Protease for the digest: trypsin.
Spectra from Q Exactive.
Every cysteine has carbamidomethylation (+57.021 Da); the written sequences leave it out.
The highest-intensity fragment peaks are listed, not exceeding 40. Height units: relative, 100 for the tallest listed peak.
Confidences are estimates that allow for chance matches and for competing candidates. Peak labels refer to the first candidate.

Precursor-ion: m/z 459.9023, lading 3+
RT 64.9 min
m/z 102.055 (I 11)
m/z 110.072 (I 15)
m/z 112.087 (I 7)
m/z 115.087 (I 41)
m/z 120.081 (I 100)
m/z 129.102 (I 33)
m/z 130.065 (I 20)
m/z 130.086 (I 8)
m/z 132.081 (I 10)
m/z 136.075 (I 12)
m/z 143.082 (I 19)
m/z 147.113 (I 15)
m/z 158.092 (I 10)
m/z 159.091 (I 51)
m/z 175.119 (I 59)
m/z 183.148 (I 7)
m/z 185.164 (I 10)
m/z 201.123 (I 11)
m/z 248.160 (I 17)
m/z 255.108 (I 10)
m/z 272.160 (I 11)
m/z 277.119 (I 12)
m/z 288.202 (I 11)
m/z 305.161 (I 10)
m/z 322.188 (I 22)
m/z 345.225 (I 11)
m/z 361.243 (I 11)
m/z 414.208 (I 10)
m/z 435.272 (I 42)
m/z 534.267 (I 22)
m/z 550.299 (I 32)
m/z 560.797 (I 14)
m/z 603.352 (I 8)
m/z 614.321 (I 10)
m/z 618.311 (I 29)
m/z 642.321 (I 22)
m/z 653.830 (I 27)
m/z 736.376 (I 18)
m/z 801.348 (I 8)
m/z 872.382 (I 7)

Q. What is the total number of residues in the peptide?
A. 11 residues long.

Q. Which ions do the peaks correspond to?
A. y(1)+ 175.119, y(2)+ 322.188, y(3)+ 435.272, y(4)+ 550.299, y(5)+ 736.376, y(8)++ 560.797, y(9)++ 618.311, y(10)++ 653.830, b(2)+ 143.082, b(4)+ 414.208, b(6)+ 642.321, y(1)-NH3+ 158.092, y(2)-NH3+ 305.161, a(2)+ 115.087, E immonium 102.055, R-NH3 immonium 112.087, F immonium 120.081, W immonium 159.091

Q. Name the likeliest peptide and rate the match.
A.
  AADRVEWDLFR [confident, 99%]

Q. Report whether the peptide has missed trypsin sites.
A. 1 missed: after R4.

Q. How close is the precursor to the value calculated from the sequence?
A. Taking 459.9018 as the calculated m/z, the error equals +1.0 ppm.